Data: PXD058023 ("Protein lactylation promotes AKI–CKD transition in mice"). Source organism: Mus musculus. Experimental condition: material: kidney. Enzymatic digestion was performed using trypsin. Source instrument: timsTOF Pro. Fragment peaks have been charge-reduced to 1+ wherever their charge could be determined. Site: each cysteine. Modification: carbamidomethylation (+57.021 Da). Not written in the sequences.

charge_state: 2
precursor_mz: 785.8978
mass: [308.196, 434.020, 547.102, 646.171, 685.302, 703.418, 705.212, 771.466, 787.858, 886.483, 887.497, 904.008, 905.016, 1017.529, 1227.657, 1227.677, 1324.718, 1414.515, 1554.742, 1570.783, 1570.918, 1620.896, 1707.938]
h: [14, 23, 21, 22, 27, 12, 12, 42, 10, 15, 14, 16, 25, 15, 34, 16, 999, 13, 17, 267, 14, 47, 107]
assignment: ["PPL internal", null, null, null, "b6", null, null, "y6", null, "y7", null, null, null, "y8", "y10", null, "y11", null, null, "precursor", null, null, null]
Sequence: DMPPLMDPALK[hydroxyisobutyryl]EK
Posterior probability: 0.30
Lower-ranked matches: DMPPLMDPALKEK[hydroxyisobutyryl] (confidence 0.10); something unlisted (confidence 0.60)
Precursor neutral mass: 1569.781 Da